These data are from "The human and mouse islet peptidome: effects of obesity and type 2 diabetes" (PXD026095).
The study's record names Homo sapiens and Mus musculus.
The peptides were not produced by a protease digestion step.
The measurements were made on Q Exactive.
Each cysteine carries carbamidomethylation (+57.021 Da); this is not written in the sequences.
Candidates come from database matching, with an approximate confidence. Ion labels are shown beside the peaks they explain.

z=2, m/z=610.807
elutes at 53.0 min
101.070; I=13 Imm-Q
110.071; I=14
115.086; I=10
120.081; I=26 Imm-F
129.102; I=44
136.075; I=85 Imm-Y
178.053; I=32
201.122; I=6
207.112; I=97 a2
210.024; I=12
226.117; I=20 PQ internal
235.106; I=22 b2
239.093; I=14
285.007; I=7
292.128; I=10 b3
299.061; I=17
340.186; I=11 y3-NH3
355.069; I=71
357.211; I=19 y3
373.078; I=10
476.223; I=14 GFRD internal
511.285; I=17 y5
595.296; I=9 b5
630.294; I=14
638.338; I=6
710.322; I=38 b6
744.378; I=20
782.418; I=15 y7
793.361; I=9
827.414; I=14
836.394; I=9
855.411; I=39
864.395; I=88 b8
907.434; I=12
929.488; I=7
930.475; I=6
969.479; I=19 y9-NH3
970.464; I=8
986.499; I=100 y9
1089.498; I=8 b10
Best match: AYGFRDPGPQL
Confidence in the match: high, 95%
PTMs: none | Chemical formula: C56H81N15O16 | Theoretical neutral mass: 1219.5986 Da | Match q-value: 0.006 | Organism: Mus musculus | Precursor neutral mass: 1219.599 Da | Order taken from the database: A1-Y2, P7-G8, P9-Q10